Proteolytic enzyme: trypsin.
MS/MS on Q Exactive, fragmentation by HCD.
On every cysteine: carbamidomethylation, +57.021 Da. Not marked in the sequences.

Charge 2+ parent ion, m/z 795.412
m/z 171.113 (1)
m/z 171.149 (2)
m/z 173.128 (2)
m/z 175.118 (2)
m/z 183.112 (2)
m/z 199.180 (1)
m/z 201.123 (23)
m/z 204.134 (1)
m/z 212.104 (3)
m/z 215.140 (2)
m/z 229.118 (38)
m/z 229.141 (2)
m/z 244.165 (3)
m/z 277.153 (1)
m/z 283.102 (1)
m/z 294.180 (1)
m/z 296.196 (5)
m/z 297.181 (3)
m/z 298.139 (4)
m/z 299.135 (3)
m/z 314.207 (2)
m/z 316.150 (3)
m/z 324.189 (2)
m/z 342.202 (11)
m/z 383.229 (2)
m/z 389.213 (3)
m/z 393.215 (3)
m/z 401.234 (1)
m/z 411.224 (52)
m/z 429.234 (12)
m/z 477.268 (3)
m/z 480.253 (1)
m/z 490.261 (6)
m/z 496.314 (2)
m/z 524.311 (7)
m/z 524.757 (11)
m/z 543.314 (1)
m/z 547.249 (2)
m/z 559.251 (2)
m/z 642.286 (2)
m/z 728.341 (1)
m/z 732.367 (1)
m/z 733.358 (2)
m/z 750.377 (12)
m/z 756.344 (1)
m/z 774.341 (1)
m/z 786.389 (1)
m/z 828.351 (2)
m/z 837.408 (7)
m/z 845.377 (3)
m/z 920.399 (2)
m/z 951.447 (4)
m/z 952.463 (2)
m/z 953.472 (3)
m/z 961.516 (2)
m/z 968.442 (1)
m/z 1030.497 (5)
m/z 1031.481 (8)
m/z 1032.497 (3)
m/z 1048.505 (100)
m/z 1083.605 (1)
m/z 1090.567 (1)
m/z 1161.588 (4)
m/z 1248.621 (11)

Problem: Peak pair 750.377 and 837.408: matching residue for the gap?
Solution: The spacing of 87.031 matches serine (S), whose residue mass is 87.032.

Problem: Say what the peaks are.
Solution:
- 204.134: y2 +GK
- 389.213: y4 +NA
- 490.261: y5 +T
- 750.377: y7 +PY
- 837.408: y8 +S
- 951.447: y9 +N
- 1048.505: y10 +P
- 524.757: y10^2+
- 1161.588: y11 +I
- 1248.621: y12 +S
- 229.118: b2 +DL
- 342.202: b3 +I
- 429.234: b4 +S
- 732.367: y7-H2O
- 733.358: y7-NH3
- 1030.497: y10-H2O
- 1031.481: y10-NH3
- 324.189: b3-H2O
- 411.224: b4-H2O
- 524.311: b5-H2O
- 201.123: a2
- 314.207: a3
- 212.104: internal-PN
- 299.135: internal-PNS
- 547.249: internal-PYTNA
- 559.251: internal-PNSPY

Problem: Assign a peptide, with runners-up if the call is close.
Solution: DLISIPNSPYTNAGK (99%)

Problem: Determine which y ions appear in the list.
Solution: y2, y4, y5, y7, y8, y9, y10, y11 and y12.

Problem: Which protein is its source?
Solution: Tetratricopeptide repeat protein (aq_1989, O67796), residues 116 to 130.

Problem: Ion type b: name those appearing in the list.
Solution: b2, b3 and b4.